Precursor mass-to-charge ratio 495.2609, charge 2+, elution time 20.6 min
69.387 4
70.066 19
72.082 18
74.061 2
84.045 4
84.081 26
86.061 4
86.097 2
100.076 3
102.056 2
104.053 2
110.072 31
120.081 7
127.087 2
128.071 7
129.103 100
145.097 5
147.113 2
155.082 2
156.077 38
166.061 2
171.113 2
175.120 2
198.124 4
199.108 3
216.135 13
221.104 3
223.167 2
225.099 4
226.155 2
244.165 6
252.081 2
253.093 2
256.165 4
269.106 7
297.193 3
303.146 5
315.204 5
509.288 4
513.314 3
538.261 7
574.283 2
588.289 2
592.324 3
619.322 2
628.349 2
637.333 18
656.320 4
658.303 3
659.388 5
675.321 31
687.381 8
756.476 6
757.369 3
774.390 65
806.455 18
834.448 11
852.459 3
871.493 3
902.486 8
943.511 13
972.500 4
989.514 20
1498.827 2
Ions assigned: 72.082 is immonium V, 84.045 is immonium E-H2O, 84.081 is immonium K-NH3, 102.056 is immonium E, 110.072 is immonium H, 120.081 is immonium F, 156.077 is y1, 198.124 is b2-H2O, 199.108 is b2-NH3, 216.135 is b2, 297.193 is b3-H2O, 303.146 is y2, 315.204 is b3, 588.289 is y4, 659.388 is a6, 675.321 is y5, 687.381 is b6, 757.369 is y6-NH3, 774.390 is y6, 806.455 is a7, 834.448 is b7, 902.486 is y7, 989.514 is parent
Peptide call: SKVSREFH
Assignment confidence: 99%
Chemical formula: C43H68N14O13 | Calculated mass: 988.5090 Da | Precursor mass error: -1.8 ppm | Cleavages seen: 6 of 7 | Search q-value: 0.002 | Source protein: Osteopontin (SPP1, P10451) | Residues: 267-274 | Neutral mass: 988.507 Da | Residues whose order the peaks leave open: R5-E6

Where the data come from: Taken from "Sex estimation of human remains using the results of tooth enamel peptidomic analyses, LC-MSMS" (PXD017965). The sample was prepared from Homo sapiens. Was there a digestion step? No, the peptides were measured without protease treatment. MS used: Q Exactive.